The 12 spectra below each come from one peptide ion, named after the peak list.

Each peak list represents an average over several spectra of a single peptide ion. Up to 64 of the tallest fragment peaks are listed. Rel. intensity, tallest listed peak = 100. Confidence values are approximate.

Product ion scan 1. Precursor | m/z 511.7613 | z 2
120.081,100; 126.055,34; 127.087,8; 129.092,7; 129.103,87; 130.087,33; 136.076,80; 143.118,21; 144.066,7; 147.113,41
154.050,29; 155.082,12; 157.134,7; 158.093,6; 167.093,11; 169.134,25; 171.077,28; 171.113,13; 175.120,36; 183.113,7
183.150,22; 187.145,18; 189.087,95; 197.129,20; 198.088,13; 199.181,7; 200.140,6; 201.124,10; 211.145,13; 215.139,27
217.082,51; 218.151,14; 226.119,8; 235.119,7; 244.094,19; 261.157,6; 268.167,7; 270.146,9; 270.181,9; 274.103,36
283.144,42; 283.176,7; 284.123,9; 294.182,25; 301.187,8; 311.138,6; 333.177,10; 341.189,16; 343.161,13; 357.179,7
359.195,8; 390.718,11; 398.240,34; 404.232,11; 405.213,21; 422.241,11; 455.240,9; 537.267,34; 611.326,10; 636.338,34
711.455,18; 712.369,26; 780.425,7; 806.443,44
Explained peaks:
147.113,y1 +K
294.182,y2 +F
422.241,y3 +Q
537.267,y4 +N(+0.98)
636.338,y5 +V
806.443,y7 +GL
217.082,b2 +SE
274.103,b3 +G
129.103,y1-H2O
130.087,y1-NH3
404.232,y3-H2O
405.213,y3-NH3
189.087,a2
270.181,internal GLV
343.161,internal VN(+0.98)Q
120.081,imm. F
What it could be:
- SEGLVN(+0.98)QFK, 0.99

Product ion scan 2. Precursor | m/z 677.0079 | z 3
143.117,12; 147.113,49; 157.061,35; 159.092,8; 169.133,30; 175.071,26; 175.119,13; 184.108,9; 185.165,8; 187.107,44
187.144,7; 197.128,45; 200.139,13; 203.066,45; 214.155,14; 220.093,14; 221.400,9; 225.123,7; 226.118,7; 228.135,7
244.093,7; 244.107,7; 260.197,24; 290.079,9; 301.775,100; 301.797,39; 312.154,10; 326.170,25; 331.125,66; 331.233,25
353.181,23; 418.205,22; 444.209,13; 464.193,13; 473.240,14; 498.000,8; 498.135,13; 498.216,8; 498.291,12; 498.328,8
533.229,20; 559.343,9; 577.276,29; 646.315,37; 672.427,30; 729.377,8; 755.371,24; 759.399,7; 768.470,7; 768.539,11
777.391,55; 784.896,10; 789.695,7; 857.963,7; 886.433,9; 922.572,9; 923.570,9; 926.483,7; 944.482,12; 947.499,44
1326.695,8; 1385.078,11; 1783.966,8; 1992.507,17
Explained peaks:
147.113,y1 +K
260.197,y2 +L
331.233,y3 +A
559.343,y5 +VE
672.427,y6 +I
922.572,y8 +HI
1326.695,y12
729.377,y13^2 +M
203.066,b2 +SD
331.125,b3 +Q
444.209,b4 +L
784.896,y14-NH3^2
175.071,a2
923.570,y8 13C
What it could be:
- SDQLQMTDGMHIIVEALK, 0.99

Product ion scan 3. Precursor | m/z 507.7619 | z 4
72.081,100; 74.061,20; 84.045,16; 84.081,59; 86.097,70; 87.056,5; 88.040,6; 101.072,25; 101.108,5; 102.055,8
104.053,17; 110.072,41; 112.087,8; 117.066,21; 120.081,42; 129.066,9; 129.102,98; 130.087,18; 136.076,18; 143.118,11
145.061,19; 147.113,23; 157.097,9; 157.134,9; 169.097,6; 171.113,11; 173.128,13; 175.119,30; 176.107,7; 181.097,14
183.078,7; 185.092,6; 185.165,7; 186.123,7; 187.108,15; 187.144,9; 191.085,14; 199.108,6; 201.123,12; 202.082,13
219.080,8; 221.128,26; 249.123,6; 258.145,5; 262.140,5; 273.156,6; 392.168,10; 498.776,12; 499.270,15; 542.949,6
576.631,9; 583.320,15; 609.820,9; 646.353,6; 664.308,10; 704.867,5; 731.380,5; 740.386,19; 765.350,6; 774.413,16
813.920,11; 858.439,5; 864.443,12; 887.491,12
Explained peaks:
147.113,y1 +K
74.061,y1^2
262.140,y2 +N(+0.98)
704.867,y12^2
740.386,y13^2 +A
813.920,y14^2 +F
542.949,y14^3
864.443,y15^2 +T
576.631,y15^3
145.061,b2 +SG
202.082,b3 +G
129.102,y1-H2O
130.087,y1-NH3
731.380,y13-H2O^2
117.066,a2
258.145,internal GVT
72.081,imm. V
84.045,imm. Q-NH3
84.081,imm. K-NH3
88.040,imm. D
101.072,imm. Q
101.108,imm. K
110.072,imm. H
112.087,imm. R-NH3
120.081,imm. F
What it could be:
- SGGVTFAARPQDHSQKVN(+0.98)K, 0.90

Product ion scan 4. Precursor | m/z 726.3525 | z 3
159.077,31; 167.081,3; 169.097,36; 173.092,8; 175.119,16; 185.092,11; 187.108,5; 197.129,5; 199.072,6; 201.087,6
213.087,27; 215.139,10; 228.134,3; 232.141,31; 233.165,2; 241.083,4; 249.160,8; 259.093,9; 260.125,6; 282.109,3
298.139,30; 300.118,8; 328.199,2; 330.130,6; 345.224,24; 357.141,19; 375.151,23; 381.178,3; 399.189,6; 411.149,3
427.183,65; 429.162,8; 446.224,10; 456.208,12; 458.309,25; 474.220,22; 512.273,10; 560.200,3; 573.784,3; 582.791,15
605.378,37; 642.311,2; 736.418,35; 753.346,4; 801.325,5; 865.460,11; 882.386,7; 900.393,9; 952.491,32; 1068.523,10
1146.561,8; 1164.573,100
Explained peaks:
175.119,y1 +R
232.141,y2 +G
345.224,y3 +L
458.309,y4 +L
605.378,y5 +F
736.418,y6 +M
865.460,y7 +E
952.491,y8 +S
1164.573,y10 +PD
582.791,y10^2
159.077,b2 +SA
260.125,b3 +T
375.151,b4 +D
474.220,b5 +V
642.311,b7 +PA
900.393,b9 +EE
328.199,y3-NH3
1146.561,y10-H2O
573.784,y10-H2O^2
357.141,b4-H2O
456.208,b5-H2O
753.346,b8-H2O
882.386,b9-H2O
446.224,a5
169.097,internal PA
173.092,internal AT
185.092,internal PD-CO
197.129,internal VP
201.087,internal AE
213.087,internal PD
241.083,internal EE-H2O
259.093,internal EE
282.109,internal PDS-H2O
298.139,internal PAE
300.118,internal PDS
330.130,internal AEE
427.183,internal PAEE
429.162,internal PDSE
560.200,internal PDSEM
What it could be:
- SATDVPAEELPDSEMFLLGR, 0.99

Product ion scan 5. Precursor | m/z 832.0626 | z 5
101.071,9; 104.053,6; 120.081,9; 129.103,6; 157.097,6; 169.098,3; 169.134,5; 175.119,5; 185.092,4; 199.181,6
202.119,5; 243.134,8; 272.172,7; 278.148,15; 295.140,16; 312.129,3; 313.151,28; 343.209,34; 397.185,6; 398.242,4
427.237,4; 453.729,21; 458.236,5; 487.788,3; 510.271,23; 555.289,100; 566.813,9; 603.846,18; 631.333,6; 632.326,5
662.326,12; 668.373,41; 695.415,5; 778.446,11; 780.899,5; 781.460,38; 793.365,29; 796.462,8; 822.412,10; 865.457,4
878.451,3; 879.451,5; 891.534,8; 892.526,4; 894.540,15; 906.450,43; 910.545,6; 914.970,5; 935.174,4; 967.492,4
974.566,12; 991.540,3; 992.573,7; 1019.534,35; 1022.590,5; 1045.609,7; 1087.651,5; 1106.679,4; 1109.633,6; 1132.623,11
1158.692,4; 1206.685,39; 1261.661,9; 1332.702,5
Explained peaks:
175.119,y1 +R
272.172,y2 +P
343.209,y3 +A
458.236,y4 +D
555.289,y5 +P
278.148,y5^2
668.373,y6 +L
781.460,y7 +L
894.540,y8 +L
1109.633,y10 +SQ
1206.685,y11 +P
603.846,y11^2
662.326,b6
793.365,b7 +M
397.185,b7^2
906.450,b8 +L
453.729,b8^2
1019.534,b9 +I
510.271,b9^2
1132.623,b10 +L
566.813,b10^2
1261.661,b11 +E
631.333,b11^2
1332.702,b12 +A
780.899,b14^2 +NN
822.412,b15-H2O^2
879.451,b16-NH3^2
914.970,b17-NH3^2
878.451,a8
991.540,a9
157.097,internal PS-CO
169.098,internal AP
185.092,internal PS
243.134,internal LE
295.140,internal PSQ-H2O
313.151,internal PSQ
101.071,imm. Q
104.053,imm. M
120.081,imm. F
What it could be:
- RFDTAAMLILEANNTIAPVPKPGTTITIPSQLLLPDAPR, 0.99

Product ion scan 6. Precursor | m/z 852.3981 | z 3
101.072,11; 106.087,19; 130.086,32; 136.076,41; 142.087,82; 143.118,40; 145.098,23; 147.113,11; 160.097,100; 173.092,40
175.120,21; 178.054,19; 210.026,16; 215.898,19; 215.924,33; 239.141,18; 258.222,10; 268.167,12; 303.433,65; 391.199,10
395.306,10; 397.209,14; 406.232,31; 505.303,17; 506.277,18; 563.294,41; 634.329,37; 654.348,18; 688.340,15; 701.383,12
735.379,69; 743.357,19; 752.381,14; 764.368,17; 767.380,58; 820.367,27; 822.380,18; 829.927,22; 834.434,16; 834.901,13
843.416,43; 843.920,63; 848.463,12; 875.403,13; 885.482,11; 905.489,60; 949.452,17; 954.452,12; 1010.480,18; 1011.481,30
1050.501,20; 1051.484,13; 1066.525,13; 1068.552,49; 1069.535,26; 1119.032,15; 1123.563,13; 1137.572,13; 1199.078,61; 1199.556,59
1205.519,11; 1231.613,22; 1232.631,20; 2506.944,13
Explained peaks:
175.120,y1 +R
506.277,y4 +PAY
563.294,y5 +G
634.329,y6 +A
735.379,y7 +T
848.463,y8 +I
905.489,y9 +G
1068.552,y10 +Y
1231.613,y11 +Y
820.367,b8-H2O
101.072,imm. Q
136.076,imm. Y
1232.631,y11 13C
What it could be:
- RTASSGDYN(+0.98)KN(+0.98)QYYGITAGPAYR, 0.85

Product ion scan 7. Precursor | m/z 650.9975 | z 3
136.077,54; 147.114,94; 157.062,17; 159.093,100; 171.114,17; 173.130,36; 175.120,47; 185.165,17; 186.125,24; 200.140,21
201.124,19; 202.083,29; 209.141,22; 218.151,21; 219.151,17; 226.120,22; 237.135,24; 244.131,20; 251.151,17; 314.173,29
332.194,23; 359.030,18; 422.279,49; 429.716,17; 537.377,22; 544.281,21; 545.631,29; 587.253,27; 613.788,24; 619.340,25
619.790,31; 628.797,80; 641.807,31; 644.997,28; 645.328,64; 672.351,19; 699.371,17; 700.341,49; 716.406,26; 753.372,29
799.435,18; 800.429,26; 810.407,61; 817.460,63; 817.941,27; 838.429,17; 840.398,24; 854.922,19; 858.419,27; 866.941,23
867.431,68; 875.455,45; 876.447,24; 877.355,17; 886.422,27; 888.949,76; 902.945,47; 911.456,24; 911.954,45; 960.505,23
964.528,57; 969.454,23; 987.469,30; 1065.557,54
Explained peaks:
147.114,y1 +K
218.151,y2 +A
332.194,y3 +N
716.406,y6 +LRD
817.460,y7 +T
964.528,y8 +F
1065.557,y9 +T
817.941,y13^2
545.631,y13^3
875.455,y14^2 +D
202.083,b2 +SN
587.253,b5 +DNR
700.341,b6 +I
886.422,b7 +W
987.469,b8 +T
810.407,b13^2
867.431,b14^2 +N
902.945,b15^2 +A
200.140,y2-H2O
201.124,y2-NH3
699.371,y6-NH3
799.435,y7-H2O
800.429,y7-NH3
866.941,y14-NH3^2
969.454,b8-H2O
858.419,b14-H2O^2
672.351,a6
644.997,precursor-H2O^3
645.328,precursor-NH3^3
159.093,imm. W
What it could be:
- SNDNRIWTFTLRDNAK, 0.99

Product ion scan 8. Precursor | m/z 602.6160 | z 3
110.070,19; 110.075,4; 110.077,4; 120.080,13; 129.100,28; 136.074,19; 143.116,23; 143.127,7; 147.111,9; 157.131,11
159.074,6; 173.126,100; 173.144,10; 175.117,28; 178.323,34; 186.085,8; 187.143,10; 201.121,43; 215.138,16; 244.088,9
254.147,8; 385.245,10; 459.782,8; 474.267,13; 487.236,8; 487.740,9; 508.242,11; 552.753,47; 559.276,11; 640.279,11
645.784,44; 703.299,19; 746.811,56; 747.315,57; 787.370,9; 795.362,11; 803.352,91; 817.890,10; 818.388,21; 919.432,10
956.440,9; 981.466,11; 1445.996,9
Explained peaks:
175.117,y1 +R
487.236,y8^2
552.753,y9^2 +M
645.784,y11^2 +AD
703.299,y12^2 +D
746.811,y13^2 +S
803.352,y14^2 +L
201.121,b2 +SI
956.440,y8-NH3
173.126,a2
487.740,y8^2 13C
747.315,y13^2 13C
What it could be:
- SILSDADMPEVSDRDR, 0.90

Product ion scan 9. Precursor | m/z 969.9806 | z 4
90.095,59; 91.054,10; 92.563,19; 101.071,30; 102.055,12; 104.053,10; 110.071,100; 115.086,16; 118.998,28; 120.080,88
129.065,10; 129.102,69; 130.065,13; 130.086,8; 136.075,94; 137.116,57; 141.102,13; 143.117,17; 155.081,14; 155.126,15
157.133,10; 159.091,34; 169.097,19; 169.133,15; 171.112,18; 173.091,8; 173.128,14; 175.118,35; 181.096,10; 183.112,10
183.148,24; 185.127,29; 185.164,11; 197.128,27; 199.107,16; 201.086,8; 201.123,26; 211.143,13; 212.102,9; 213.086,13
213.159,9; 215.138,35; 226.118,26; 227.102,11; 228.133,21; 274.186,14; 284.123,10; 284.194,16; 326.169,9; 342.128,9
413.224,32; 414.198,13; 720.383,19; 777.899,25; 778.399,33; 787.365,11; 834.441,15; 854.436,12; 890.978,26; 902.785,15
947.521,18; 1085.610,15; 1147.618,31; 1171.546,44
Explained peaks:
175.118,y1 +R
413.224,y3 +HT
787.365,y7
1171.546,y10 +PTW
720.383,b12^2
777.899,b13^2 +D
834.441,b14^2 +I
890.978,b15^2 +L
947.521,b16^2 +I
1147.618,b20^2
902.785,b24^3
102.055,imm. E
104.053,imm. M
110.071,imm. H
159.091,imm. W
778.399,b13^2 13C
What it could be:
- RLPELMSLLRDDDILILTADHGCDPTWTGTDHTR, 0.90

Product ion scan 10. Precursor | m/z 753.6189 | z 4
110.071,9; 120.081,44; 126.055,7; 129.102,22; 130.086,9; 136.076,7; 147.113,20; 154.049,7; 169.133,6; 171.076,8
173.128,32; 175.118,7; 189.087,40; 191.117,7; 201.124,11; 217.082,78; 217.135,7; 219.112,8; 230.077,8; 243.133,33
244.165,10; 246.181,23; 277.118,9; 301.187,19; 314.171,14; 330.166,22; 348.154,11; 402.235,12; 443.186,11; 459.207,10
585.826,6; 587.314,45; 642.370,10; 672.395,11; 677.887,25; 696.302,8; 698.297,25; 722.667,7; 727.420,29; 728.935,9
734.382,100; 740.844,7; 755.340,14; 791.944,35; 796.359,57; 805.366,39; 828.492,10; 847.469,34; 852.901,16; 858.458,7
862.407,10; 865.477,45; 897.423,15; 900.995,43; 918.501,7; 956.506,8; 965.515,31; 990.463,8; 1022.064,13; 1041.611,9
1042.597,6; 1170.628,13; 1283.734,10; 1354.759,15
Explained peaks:
147.113,y1 +K
244.165,y2 +P
301.187,y3 +G
402.235,y4 +T
587.314,y6 +GQ
734.382,y7 +F
847.469,y8 +I
918.501,y9 +A
201.124,b2 +SI
858.458,b9
698.297,b13^2
805.366,b15^2 +LT
897.423,b17^2 +IA
990.463,b19^2 +AD
129.102,y1-H2O
130.086,y1-NH3
796.359,b15-H2O^2
852.901,b16-H2O^2
173.128,a2
230.077,internal DN
330.166,internal DLT
110.071,imm. H
120.081,imm. F
What it could be:
- SIGGGHVLHMMC(+57.02)DLTIAADNAIFGQTGPK, 0.99

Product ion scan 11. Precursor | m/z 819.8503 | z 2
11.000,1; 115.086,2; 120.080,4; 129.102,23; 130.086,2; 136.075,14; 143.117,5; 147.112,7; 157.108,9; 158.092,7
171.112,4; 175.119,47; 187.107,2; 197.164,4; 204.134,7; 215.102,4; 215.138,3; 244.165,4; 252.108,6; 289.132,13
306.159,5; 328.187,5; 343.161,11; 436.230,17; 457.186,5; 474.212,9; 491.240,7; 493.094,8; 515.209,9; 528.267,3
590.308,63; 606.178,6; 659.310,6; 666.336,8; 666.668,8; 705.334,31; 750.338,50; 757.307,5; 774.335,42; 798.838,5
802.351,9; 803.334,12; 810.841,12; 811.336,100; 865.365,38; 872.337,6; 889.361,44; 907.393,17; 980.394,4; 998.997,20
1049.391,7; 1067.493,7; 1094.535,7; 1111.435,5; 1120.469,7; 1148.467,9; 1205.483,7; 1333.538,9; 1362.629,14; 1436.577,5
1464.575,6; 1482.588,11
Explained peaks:
175.119,y1 +R
306.159,y2 +M
491.240,y4 +GQ
590.308,y5 +V
750.338,y6 +C(+57.02)
865.365,y7 +D
980.394,y8 +D
1111.435,y9 +M
1482.588,y13
528.267,b5
659.310,b6 +M
774.335,b7 +D
889.361,b8 +D
1049.391,b9 +C(+57.02)
1148.467,b10 +V
1205.483,b11 +G
1333.538,b12 +Q
1464.575,b13 +M
157.108,y1-H2O
158.092,y1-NH3
289.132,y2-NH3
474.212,y4-NH3
757.307,b7-NH3
872.337,b8-NH3
1120.469,a10
1436.577,a13
810.841,precursor-H2O^2
811.336,precursor-NH3^2
What it could be:
- RGGAWMDDC(+57.02)VGQMR, 0.99

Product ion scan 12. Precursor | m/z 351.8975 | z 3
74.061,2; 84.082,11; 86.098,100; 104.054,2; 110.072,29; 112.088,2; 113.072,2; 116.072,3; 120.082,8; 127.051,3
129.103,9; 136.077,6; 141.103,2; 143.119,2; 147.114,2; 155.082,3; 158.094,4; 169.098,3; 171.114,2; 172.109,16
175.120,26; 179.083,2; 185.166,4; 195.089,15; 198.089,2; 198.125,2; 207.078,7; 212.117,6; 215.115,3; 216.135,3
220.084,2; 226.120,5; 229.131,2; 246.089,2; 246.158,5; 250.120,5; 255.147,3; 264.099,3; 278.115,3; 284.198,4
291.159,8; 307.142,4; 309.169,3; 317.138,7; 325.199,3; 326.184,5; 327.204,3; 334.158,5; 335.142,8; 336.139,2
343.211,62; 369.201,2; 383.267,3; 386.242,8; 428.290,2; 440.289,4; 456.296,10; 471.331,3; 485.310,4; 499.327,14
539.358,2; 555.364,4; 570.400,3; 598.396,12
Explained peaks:
175.120,y1 +R
246.158,y2 +A
343.211,y3 +P
172.109,y3^2
456.296,y4 +I
555.364,y5 +V
216.135,b2 +SK
386.242,b4 +AV
499.327,b5 +I
598.396,b6 +V
440.289,b9^2 +IPA
158.094,y1-NH3
229.131,y2-NH3
325.199,y3-H2O
326.184,y3-NH3
198.125,b2-H2O
471.331,a5
570.400,a6
141.103,internal PA-CO
143.119,internal AV-CO
169.098,internal PA
171.114,internal AV
284.198,internal AVI
383.267,internal AVIV
84.082,imm. K-NH3
86.098,imm. L/I
112.088,imm. R-NH3
What it could be:
- SKAVIVIPAR, 0.99

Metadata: Derived from Escherichia coli. Fragmentation was done with HCD.